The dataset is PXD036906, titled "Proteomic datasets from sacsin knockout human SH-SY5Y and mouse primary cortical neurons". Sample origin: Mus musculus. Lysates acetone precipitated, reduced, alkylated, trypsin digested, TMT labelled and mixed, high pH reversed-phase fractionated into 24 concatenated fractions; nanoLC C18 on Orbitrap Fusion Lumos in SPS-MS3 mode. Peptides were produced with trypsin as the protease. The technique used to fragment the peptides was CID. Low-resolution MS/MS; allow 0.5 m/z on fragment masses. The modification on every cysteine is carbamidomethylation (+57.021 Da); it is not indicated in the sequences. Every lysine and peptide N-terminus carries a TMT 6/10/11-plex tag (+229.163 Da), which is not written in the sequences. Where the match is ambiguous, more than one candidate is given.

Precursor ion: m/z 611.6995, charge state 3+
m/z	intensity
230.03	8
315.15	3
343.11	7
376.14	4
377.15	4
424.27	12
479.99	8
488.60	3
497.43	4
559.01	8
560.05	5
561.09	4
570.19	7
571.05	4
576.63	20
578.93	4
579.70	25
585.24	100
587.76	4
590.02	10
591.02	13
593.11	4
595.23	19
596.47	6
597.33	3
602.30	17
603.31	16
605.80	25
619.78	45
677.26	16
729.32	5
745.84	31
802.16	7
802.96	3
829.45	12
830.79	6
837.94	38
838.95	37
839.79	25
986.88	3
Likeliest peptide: LHDVYENKK 0.99
Mods: only the fixed ones
Calculated mass: 1832.0765 Da
Bonds covered: 7 of 8
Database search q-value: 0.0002
Precursor neutral mass: 1832.077 Da
Ions assigned:
a1	315.15
b1	343.11
y1	376.14
y3^2	424.27
y4^2	488.60
y5^2	570.19
b3	595.23
precursor-H2O^3	605.80
y6^2	619.78
y7^2	677.26
b8^2	729.32
y8^2	745.84
y3-H2O	829.45